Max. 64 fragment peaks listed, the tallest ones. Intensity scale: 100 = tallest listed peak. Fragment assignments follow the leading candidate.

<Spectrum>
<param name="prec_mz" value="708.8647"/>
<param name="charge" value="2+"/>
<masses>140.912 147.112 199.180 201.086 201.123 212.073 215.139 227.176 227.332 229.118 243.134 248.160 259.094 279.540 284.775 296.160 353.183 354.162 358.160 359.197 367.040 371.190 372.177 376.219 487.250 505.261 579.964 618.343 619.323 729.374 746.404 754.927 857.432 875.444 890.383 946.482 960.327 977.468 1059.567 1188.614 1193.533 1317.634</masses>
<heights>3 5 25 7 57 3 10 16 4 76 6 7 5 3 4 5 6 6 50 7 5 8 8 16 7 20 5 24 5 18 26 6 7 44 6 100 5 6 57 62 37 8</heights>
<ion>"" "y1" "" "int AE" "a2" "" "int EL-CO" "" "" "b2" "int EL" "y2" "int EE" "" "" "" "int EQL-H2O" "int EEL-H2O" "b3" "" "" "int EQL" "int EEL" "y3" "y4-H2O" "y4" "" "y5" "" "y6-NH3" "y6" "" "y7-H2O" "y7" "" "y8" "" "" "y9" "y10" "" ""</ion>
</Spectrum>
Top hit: VEELAEQLEQTK
Confidence: high
Modifications: none
Monoisotopic mass: 1415.7144 Da
Matched intensity: 81%
Protein's organism: Homo sapiens
Measured neutral mass: 1415.715 Da
Termini: one end was not made by the enzyme

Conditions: Material from Homo sapiens was analysed. Recorded for this sample: strain: LS174T; material: colon epithelial cell line. Protein cleavage by trypsin. The experiment used Q Exactive as its mass spectrometer. Multiply charged fragments may be listed at their singly charged m/z, since the data were charge-deconvoluted.